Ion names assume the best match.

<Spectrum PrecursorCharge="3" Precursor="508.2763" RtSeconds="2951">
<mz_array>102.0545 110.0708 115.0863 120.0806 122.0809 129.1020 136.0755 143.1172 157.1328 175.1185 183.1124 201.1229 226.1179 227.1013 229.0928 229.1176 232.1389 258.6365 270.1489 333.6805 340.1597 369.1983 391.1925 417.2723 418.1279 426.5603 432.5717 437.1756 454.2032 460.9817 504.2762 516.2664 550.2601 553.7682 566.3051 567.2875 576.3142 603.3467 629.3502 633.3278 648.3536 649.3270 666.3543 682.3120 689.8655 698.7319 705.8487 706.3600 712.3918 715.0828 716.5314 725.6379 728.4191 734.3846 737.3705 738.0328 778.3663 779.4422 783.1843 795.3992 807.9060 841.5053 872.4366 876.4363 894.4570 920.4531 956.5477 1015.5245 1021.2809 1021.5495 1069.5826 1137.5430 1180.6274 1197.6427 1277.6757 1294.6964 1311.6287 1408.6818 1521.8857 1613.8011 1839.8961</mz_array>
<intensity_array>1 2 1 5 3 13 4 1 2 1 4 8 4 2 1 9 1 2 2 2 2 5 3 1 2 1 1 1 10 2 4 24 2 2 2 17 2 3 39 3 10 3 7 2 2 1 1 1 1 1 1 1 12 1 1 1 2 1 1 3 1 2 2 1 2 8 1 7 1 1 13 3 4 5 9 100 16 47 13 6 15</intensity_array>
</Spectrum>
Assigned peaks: 232.1389: y2, 369.1983: y3, 516.2664: y4, 258.6365: y4++, 629.3502: y5, 728.4191: y6, 841.5053: y7, 1069.5826: y9, 1197.6427: y10, 1294.6964: y11, 229.1176: b2, 682.3120: b6, 795.3992: b7, 894.4570: b8, 1180.6274: y10-NH3, 1277.6757: y11-NH3, 550.2601: b5-H2O, 778.3663: b7-NH3, 201.1229: a2, 226.1179: internal-PQ, 229.0928: internal-NN, 340.1597: internal-PQN, 454.2032: internal-PQNN, 567.2875: internal-PQNNL, 666.3543: internal-PQNNLV, 110.0708: H immonium, 120.0806: F immonium
Peptide call: LDPQNNLVIFHRG - high
PTMs: none | Chemical formula: C68H107N21O19 | Intensity explained: 57% | Backbone bonds with an ion: 9 of 12 | From protein: Peptidyl-glycine alpha-amidating monooxygenase (PAM, P10731) | Position in protein: 519-531 | Species: Bos taurus | Order not fixed by the main ion series: L1-D2, R12-G13

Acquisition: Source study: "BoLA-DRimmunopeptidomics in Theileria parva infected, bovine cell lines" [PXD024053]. Organism: Bos taurus. No protease was used to prepare these peptides.